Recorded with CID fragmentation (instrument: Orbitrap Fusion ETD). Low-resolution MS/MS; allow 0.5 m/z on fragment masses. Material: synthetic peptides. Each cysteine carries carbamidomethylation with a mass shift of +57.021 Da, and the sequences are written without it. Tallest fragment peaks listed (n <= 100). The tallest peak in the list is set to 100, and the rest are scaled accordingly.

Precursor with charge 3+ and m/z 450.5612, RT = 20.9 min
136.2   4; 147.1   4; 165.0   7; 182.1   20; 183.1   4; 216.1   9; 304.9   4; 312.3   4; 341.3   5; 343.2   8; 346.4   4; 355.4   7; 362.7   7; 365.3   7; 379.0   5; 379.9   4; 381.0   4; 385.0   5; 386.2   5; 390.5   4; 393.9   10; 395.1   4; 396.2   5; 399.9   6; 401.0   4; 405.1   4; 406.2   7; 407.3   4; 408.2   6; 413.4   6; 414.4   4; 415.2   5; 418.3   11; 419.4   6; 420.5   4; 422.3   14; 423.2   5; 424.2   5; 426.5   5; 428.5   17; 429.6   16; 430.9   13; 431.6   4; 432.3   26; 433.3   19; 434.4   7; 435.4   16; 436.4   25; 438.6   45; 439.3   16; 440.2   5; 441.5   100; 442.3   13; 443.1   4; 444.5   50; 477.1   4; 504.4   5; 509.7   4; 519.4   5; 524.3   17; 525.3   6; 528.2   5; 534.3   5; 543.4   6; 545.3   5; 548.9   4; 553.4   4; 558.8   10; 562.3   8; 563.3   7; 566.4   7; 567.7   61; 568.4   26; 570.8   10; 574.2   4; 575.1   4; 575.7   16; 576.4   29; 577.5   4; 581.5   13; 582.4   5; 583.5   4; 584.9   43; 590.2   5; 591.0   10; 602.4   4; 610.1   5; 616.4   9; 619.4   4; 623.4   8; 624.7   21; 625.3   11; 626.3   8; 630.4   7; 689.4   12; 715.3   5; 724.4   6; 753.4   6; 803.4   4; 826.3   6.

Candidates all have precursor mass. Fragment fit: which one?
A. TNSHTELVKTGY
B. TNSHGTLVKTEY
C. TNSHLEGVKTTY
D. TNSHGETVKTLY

D, namely TNSHGETVKTLY. Ion matches (b and y): 9 for A, 8 for B, 11 for C and 16 for D.

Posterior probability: 99%
Labelled peaks: {"136.2": "imm. Y", "182.1": "y1", "216.1": "b2", "396.2": "y3", "418.3": "y7-H2O 2+", "422.3": "b4-H2O", "444.5": "precursor-H2O 3+", "524.3": "y4", "525.3": "y4 isotope", "567.7": "y10 2+", "575.7": "b11-H2O 2+", "584.9": "b11 2+", "623.4": "y5", "624.7": "y11 2+", "724.4": "y6", "826.3": "b8"}